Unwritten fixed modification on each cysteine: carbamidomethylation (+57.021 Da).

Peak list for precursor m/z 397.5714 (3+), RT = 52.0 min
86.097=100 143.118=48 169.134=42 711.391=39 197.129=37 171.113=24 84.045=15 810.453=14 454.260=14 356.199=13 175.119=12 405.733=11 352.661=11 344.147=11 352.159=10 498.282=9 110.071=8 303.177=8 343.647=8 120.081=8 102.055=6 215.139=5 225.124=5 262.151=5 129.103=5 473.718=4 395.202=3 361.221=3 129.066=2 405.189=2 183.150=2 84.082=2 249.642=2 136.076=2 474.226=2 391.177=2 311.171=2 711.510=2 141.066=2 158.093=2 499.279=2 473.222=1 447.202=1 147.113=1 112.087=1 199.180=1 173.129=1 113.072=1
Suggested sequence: GILPVGGVHVSR
Probability correct: 0.99
Runners-up: nothing close
Modified residues: none; Monoisotopic mass: 1189.6931 Da; Mass error: -0.6 ppm; Backbone bonds with an ion: 8 of 11; Measured neutral mass: 1189.692 Da; Stretches of unproven order: G1-I2, G6-V8
Fragment assignments: 86.097 imm(L/I) | 110.071 imm(H) | 112.087 imm(R-NH3) | 143.118 a2 | 158.093 y1-NH3 | 169.134 internal PV-CO | 171.113 b2 | 175.119 y1 | 197.129 internal PV | 249.642 y4++ | 262.151 y2 | 303.177 y9+++ | 311.171 internal PVGG | 356.199 y7++ | 361.221 y3 | 405.733 y8++ | 454.260 y9++ | 498.282 y4 | 711.391 y7 | 810.453 y8

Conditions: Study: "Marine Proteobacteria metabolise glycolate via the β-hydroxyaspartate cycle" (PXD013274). The sample was prepared from Paracoccus denitrificans PD1222. Sample conditions: strain: PD1222; material: cells; time: mid-exponential phase; extract: SDS lysate, tryptic peptides (SP3). Protein digestion was performed with trypsin. The instrument in this experiment was Q Exactive.